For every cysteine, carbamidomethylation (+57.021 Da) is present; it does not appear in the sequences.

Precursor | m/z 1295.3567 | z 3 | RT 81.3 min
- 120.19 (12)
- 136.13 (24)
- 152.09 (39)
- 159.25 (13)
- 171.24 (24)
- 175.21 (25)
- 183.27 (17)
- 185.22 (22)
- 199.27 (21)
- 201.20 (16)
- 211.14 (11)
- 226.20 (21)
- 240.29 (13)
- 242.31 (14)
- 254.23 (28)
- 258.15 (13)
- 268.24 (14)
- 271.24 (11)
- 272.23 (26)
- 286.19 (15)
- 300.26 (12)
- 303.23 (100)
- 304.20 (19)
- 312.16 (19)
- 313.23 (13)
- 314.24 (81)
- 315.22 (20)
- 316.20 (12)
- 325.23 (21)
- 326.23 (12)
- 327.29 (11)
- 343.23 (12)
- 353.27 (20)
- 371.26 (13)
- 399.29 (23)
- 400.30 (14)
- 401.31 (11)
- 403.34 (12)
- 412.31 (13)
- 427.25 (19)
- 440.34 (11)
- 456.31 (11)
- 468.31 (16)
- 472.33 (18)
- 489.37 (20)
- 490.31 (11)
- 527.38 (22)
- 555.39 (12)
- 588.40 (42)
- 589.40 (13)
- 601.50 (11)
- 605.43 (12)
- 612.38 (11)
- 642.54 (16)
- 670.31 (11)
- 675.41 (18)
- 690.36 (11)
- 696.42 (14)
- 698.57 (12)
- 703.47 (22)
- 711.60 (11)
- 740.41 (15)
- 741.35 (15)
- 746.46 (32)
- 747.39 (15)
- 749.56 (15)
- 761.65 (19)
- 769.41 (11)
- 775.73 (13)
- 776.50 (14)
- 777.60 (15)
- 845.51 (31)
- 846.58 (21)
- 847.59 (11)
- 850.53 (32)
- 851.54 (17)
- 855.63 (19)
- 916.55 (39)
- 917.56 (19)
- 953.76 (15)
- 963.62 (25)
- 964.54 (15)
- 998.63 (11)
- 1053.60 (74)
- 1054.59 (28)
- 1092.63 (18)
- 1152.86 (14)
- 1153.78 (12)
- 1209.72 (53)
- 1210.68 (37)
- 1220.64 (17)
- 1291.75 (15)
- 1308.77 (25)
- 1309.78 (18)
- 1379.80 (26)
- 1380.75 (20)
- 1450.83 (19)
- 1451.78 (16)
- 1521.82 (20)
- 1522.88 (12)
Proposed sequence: VVDIPQMGTHSTADTVGLTALGVVAAAVGVHAVASAVDQR
Chance of being right: 98%
Mods: none; Elemental formula: C167H279N49O55S; Theoretical neutral mass: 3883.0262 Da; Intensity explained: 48%; Backbone bonds with an ion: 18 of 39; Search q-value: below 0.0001; Protein match: Hydrogenase-1 small chain (hyaA, P69739); Taxon: Escherichia coli; Residues the ladder does not order: P5-T15, V16-G17, L18-V24, G29-V30, A36-D38
Peak labels: y2 at 303.23; b3 at 314.24; y10 at 1053.60; y12 at 1209.72; y5 at 588.40; y2++ at 152.09; y9 at 916.55; y12 isotope at 1210.68; y7 at 746.46; y8 at 845.51; y14 at 1379.80; y1 at 175.21; y13 at 1308.77; a2 at 171.24; a4 at 399.29; y10++ at 527.38; b2 at 199.27; y8 isotope at 846.58; y14 isotope at 1380.75; y16 at 1521.82; y9 isotope at 917.56; b17++ at 855.63; y15 at 1450.83; y16++ at 761.65; b4 at 427.25; y6 at 675.41; y15 isotope at 1451.78; y13-NH3 at 1291.75; y2-NH3 or a3 at 286.19; y7 isotope at 747.39; b15++ at 777.60; y5 isotope at 589.40; y12++ at 605.43

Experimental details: Taxonomy: Escherichia coli. Recorded for this sample: material: cell pellet; medium: Mueller-Hinton II broth; time: overnight culture. Digestion: trypsin. Instrument used: Orbitrap Fusion Lumos. Fragmentation used: HCD. Fragment masses are of low resolution, good to about 0.5 m/z.